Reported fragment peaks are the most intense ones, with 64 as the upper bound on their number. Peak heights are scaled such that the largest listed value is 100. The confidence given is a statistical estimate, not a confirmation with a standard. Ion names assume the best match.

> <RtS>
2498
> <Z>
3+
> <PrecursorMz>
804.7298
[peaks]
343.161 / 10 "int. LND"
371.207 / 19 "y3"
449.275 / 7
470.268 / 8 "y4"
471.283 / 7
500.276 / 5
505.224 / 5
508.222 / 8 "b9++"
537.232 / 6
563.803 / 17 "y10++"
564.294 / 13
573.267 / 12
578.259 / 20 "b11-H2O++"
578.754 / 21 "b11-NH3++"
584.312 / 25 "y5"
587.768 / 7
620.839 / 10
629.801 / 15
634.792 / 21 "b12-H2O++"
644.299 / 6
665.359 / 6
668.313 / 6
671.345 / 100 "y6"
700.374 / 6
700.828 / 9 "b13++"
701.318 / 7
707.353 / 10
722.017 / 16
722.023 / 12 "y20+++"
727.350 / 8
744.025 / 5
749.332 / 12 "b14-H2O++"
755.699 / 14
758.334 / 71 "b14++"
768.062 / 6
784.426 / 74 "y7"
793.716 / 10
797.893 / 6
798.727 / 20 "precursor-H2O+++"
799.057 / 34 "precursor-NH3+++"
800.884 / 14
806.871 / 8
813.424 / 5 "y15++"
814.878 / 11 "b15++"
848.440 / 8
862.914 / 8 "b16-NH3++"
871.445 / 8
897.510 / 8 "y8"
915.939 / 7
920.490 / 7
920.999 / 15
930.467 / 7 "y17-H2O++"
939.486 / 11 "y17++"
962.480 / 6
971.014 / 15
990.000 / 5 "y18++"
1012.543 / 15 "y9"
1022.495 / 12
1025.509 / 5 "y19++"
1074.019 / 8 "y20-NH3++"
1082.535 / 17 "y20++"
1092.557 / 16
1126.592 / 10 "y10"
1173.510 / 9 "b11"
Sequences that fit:
* FTNATHN[+0.9840]LDGTLNDLLSNVSHK (prob. 90%)
Modifications: deamidation on N7
Elemental formula: C103H162N30O37
Theoretical neutral mass: 2411.1717 Da
Precursor error: -1.7 ppm
Neutral mass: 2411.168 Da
Order not fixed by the main ion series: F1-T2, H6-N7, L8-D9, G10-T11, S20-K22

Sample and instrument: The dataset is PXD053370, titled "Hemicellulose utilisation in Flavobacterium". The sample derives from Flavobacterium sp. F52. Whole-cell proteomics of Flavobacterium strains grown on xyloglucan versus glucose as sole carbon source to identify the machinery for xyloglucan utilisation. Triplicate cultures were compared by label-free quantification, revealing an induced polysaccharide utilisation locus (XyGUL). Experimental condition: strain: DSM2064 (UW101); material: whole cells; medium: minimal A medium with xyloglucan. The peptides come from proteins digested with trypsin. Acquisition was done on Orbitrap Fusion.